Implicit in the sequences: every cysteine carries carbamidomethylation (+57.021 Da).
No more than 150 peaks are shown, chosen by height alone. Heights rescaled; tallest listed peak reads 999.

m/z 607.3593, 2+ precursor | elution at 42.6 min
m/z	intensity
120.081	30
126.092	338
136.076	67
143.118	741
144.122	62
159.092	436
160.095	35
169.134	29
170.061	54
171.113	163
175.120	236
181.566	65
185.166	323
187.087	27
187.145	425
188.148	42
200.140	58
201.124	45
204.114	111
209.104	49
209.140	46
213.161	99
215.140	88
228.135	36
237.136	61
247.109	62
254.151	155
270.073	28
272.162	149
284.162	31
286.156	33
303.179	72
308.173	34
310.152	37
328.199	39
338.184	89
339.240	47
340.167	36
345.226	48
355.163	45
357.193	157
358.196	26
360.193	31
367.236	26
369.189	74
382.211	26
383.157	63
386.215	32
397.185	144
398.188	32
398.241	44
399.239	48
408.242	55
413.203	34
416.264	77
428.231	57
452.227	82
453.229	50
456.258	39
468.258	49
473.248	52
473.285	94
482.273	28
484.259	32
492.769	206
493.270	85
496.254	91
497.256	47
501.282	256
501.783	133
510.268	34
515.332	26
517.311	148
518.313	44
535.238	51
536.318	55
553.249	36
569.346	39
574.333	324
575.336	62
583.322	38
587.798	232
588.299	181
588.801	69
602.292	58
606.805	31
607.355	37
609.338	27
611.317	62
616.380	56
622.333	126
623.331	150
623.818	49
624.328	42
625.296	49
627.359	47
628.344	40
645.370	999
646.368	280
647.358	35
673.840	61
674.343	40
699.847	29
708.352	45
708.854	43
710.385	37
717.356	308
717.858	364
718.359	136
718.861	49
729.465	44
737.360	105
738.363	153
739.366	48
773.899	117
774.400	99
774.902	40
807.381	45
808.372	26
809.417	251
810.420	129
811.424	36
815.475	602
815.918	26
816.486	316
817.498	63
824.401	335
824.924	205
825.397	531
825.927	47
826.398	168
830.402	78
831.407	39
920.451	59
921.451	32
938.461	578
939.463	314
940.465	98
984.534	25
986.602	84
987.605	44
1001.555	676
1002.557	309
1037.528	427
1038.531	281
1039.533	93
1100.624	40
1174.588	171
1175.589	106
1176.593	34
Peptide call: LVWK(ac)ATK(ac)QR
Probability correct: 0.90
Runners-up: nothing close
Mods: acetylation on K4 and acetylation on K7; Theoretical neutral mass: 1212.6979 Da; Precursor mass error: +5.1 ppm; Intensity explained: 39%; Bond coverage: 8 of 8; Order not shown by the fragments: none
Fragment matches: 175.120 (y1), 303.179 (y2), 473.285 (y3), 574.333 (y4), 645.370 (y5), 815.475 (y6), 408.242 (y6(2+)), 1001.555 (y7), 501.282 (y7(2+)), 1100.624 (y8), 213.161 (b2), 399.239 (b3), 569.346 (b4), 456.258 (y3-NH3), 627.359 (y5-H2O), 628.344 (y5-NH3), 984.534 (y7-NH3), 492.769 (y7-NH3(2+)), 185.166 (a2), 607.355 (prec(2+)), 428.231 (internal-WK(ac)A), 126.092 (Imm-K(ac)-NH3), 143.118 (Imm-K(ac)), 159.092 (Imm-W), 144.122 (Imm-K(ac) M+1), 160.095 (Imm-W M+1), 493.270 (y7-NH3(2+) M+1), 501.783 (y7(2+) M+1), 575.336 (y4 M+1), 646.368 (y5 M+1), 816.486 (y6 M+1), 1002.557 (y7 M+1)

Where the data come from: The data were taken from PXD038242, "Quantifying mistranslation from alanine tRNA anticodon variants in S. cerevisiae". The origin of the sample is Saccharomyces cerevisiae. Conditions of this sample: material: cells; medium: medium lacking leucine and uracil. The peptides result from digestion with trypsin. Which instrument and fragmentation? Orbitrap Eclipse and HCD.